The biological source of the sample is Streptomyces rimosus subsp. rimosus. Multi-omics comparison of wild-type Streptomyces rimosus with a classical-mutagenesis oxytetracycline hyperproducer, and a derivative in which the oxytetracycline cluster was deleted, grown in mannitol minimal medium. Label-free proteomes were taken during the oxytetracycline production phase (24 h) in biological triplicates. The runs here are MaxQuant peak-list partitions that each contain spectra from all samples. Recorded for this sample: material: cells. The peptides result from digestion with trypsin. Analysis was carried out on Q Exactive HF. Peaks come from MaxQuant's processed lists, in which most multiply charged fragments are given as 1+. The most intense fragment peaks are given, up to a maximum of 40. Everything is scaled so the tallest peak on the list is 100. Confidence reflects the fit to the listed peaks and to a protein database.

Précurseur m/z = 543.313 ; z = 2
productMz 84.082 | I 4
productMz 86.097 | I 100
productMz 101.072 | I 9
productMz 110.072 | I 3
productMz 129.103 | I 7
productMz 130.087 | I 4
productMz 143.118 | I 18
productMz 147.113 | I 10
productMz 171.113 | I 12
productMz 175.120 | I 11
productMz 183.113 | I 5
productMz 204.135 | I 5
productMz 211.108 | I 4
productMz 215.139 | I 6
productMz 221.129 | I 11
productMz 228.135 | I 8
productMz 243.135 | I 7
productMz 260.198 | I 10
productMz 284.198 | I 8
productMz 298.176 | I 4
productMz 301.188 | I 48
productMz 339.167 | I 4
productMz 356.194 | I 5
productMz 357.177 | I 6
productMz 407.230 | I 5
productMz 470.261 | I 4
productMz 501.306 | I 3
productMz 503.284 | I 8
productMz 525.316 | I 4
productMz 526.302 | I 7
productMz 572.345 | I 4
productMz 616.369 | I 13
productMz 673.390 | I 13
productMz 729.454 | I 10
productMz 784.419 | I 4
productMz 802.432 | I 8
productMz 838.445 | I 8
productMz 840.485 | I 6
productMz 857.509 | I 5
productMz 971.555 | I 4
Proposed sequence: GLLETASLPGK
Probability correct: 99%
Molecular formula: C48H84N12O16 | Calculated mass: 1084.6128 Da | Cleavages seen: 8 of 10 | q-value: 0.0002 | Species: Streptomyces rimosus | Order not fixed by the main ion series: G1-L2, S7-L8
Peak labels:
84.082	imm K-17
86.097	imm L/I
129.103	y1-18
130.087	y1-17
143.118	a2
147.113	y1
171.113	b2
204.135	y2
215.139	internal-LE-28
243.135	internal-LE
284.198	b3
298.176	internal-SLP
301.188	y3
501.306	y5
572.345	y6
673.390	y7
784.419	y8-18
802.432	y8